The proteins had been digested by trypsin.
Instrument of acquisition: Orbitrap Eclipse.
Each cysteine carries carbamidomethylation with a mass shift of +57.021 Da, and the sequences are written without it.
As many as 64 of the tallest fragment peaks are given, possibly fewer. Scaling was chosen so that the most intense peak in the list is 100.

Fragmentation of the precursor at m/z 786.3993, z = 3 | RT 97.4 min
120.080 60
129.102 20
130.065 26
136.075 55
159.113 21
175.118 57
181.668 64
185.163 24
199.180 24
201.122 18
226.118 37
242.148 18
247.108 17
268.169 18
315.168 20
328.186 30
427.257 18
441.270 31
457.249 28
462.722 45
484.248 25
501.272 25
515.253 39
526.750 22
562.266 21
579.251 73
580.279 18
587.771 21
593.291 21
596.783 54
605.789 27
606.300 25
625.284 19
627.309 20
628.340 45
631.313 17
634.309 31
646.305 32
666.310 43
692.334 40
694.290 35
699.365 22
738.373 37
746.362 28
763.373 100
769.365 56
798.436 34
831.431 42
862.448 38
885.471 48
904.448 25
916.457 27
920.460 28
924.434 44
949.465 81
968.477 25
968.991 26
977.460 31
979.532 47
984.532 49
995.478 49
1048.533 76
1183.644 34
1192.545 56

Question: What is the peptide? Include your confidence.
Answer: VHSETAIDAAGASVVSVALGM[+15.9949]AER, very strong, 99%

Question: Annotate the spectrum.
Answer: y1 175.118, internal-ALG 242.148, b9^2 462.722, y5-CH4SO 515.253, b11^2 526.750, b12^2 562.266, y5 579.251, b13-H2O^2 596.783, b13^2 605.789, b6 625.284, y6-CH4SO 628.340, b14-H2O^2 646.305, y6 692.334, b7 738.373, y7 763.373, y8-CH4SO 798.436, y8 862.448, y9-CH4SO 885.471, b9 924.434, y9 949.465, b10-H2O 977.460, b10 995.478, y10 1048.533, b13-H2O 1192.545